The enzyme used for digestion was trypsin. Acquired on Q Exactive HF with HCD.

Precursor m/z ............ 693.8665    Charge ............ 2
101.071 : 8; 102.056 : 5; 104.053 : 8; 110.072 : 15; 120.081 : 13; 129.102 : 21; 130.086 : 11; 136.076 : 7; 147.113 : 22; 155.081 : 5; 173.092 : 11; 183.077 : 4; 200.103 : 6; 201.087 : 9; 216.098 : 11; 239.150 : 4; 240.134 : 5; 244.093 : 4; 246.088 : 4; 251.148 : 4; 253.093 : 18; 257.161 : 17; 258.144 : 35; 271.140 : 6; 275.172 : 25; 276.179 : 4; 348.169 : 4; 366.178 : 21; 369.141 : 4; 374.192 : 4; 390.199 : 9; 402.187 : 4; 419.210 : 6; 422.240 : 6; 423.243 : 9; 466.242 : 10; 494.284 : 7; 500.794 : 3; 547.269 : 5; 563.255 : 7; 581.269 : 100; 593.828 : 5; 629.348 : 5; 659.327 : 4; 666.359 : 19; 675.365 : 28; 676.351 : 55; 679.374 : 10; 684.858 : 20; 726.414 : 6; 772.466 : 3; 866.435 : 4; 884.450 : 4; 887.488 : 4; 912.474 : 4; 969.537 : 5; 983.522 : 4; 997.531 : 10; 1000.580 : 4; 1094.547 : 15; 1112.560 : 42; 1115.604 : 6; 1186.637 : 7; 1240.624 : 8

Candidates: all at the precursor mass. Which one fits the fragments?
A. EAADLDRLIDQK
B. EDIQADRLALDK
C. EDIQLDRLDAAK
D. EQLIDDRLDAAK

Option A. Matched fragment ions of the b and y series: 16 for A, 3 for B, 4 for C and 4 for D.

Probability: 99%
Marked peaks: immonium Q at 101.07, a1 at 102.06, y1-H2O at 129.10, y1-NH3 at 130.09, y1 at 147.11, a2 at 173.09, b2-H2O at 183.08, b2 at 201.09, y2-H2O at 257.16, y2-NH3 at 258.14, y2 at 275.17, b4-H2O at 369.14, y3 at 390.20, y8^2 at 500.79, y10^2 at 593.83, y11^2 at 629.35, p-H2O^2 at 684.86, y6 at 772.47, b8-H2O at 866.44, b8 at 884.45, y7 at 887.49, a9 at 969.54, b9 at 997.53, y8 at 1000.58, b10-H2O at 1094.55, b10 at 1112.56, y9 at 1115.60, y10 at 1186.64, b11 at 1240.62